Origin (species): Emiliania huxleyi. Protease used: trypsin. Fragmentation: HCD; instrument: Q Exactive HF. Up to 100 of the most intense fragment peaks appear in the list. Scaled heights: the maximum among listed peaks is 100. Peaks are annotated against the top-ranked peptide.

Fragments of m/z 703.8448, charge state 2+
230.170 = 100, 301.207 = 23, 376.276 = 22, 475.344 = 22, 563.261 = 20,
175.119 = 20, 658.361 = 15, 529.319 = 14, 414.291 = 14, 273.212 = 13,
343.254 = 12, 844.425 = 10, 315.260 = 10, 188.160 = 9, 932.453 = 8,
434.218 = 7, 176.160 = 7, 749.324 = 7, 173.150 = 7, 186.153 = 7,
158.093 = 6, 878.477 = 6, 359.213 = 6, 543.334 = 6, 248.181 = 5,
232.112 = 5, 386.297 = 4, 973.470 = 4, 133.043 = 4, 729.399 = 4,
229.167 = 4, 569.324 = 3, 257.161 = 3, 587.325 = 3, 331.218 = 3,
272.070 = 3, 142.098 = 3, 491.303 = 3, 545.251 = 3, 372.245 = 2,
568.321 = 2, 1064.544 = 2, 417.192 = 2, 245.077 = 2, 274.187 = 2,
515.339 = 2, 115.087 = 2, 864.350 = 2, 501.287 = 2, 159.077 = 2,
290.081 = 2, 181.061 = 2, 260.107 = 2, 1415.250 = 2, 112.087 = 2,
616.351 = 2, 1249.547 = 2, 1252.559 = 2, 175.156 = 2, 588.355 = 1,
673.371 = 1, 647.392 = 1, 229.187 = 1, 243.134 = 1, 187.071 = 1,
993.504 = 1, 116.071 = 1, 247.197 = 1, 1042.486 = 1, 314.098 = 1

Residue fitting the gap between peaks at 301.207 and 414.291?
Gap: 113.084 | Match: leucine or isoleucine (L/I) | Residue mass: 113.084

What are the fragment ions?
imm. R-NH3 = 112.087, imm. C(cam) = 133.043, y1-NH3 = 158.093, y1 = 175.119, cleaved tag = 230.170, y2-NH3 = 257.161, a1 = 273.212, y2 = 274.187, b1 = 301.207, a2 = 386.297, b2 = 414.291, y3-NH3 = 417.192, y3 = 434.218, a3 = 515.339, b3 = 543.334, y4-H2O = 545.251, y4 = 563.261, b4 = 658.361, b5 = 729.399, y6 = 749.324, b6 = 844.425, y7 = 864.350, b7 = 973.470

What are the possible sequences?
(+229.16)-ALEDADEC(+57.02)VR
Certainty: very strong, 99%
Competing matches: none close
Another precursor seems to contribute: (+229.16)-LADSGSGDVK(+229.16), charge 2, m/z 703.90; its peaks: y1 = 376.276, y2 = 475.344, b3 = 529.319, b4 = 616.351, y4 = 647.392, b5 = 673.371, y7 = 878.477, b8 = 932.453, y8 = 993.504, y9 = 1064.544